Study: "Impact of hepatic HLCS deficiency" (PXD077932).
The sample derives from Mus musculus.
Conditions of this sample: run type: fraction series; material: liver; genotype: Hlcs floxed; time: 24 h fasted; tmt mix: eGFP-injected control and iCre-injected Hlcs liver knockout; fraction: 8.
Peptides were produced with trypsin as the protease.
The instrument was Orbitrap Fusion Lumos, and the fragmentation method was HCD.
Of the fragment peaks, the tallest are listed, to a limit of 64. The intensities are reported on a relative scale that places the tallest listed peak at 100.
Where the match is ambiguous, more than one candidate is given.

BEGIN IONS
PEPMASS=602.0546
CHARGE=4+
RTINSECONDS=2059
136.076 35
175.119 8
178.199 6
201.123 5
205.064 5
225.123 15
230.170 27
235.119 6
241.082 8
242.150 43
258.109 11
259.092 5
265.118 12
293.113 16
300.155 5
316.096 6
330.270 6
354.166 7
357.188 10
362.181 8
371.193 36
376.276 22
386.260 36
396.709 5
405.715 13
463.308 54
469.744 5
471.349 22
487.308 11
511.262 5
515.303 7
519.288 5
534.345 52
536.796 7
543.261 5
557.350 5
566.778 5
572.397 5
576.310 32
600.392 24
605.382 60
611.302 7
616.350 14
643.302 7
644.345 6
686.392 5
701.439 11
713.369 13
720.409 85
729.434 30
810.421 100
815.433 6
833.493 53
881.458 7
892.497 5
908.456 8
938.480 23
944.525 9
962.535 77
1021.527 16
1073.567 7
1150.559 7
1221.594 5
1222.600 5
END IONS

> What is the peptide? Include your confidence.
IK(tmt)EEYEVAEM(ox)GAPHGSASVR (prob. 0.99)

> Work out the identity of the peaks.
y1 at 175.119, y5 at 519.288, y6 at 576.310, y7 at 713.369, y7(2+) at 357.188, y8 at 810.421, y8(2+) at 405.715, y9 at 881.458, y10 at 938.480, y10(2+) at 469.744, y11(2+) at 543.261, y13(2+) at 643.302, b2 at 471.349, b3 at 600.392, b4 at 729.434, b5 at 892.497, y8-H2O(2+) at 396.709, y11-CH4SO(2+) at 511.262, y12-CH4SO at 1150.559, y13-CH4SO at 1221.594, y13-CH4SO(2+) at 611.302, a3 at 572.397, a4 at 701.439, EVA internal at 300.155, K(tmt)EE internal at 616.350, imm. Y at 136.076, cleaved tag at 230.170, y13-CH4SO isotope at 1222.600